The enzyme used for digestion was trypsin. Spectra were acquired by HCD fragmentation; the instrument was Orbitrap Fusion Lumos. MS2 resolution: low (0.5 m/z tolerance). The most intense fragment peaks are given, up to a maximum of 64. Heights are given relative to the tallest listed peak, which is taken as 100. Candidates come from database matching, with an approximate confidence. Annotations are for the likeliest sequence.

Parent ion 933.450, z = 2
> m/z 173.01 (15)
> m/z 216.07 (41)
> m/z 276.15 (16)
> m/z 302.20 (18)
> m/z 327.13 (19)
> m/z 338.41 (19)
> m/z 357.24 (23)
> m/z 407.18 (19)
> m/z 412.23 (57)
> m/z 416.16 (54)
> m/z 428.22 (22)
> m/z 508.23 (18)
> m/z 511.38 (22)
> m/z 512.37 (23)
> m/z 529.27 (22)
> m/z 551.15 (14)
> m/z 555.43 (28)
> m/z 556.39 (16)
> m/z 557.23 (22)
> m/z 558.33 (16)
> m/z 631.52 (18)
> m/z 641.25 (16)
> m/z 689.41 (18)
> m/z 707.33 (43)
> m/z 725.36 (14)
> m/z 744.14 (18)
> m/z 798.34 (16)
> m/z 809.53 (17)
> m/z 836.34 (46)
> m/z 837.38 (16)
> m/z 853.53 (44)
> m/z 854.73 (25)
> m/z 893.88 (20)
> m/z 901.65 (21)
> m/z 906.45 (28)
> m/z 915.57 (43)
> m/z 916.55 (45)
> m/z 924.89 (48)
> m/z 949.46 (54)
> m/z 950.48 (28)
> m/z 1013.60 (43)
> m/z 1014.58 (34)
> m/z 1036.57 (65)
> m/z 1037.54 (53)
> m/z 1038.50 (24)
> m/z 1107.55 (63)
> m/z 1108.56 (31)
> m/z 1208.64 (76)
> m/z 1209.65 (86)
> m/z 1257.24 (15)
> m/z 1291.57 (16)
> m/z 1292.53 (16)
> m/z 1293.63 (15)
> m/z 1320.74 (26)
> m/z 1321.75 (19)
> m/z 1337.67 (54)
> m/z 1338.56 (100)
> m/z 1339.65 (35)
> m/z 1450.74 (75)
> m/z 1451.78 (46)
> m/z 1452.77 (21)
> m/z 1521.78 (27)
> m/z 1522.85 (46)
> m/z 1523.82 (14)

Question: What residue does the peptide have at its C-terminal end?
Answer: The residue is arginine (R).

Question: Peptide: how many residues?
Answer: Its length is 17 residues.

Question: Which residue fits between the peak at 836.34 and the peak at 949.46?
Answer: Gap 113.12: leucine or isoleucine (L/I), residue mass 113.08.

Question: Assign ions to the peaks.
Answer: {"276.15": "y(2)", "407.18": "y(3)", "508.23": "y(4)", "707.33": "y(6)", "836.34": "y(7)", "949.46": "y(8)", "1036.57": "y(9)", "1107.55": "y(10)", "1208.64": "y(11)", "1337.67": "y(12)", "1450.74": "y(13)", "1521.78": "y(14)", "216.07": "b(2)", "416.16": "b(4)", "529.27": "b(5)", "689.41": "y(6)-H2O", "327.13": "b(3)-H2O", "511.38": "b(5)-H2O", "512.37": "b(5)-NH3", "641.25": "b(6)-NH3", "837.38": "y(7) isotope", "950.48": "y(8) isotope", "1037.54": "y(9) isotope", "1108.56": "y(10) isotope", "1451.78": "y(13) isotope"}

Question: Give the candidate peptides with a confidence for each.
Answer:
* NTEALETASLEQATMTR (99%)

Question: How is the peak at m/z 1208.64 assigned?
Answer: m/z 1208.64 represents y(11), namely the last 11 residues (TASLEQATMTR), charge 1+.

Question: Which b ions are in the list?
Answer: b2, b4 and b5.

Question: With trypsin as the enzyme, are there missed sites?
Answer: There are none.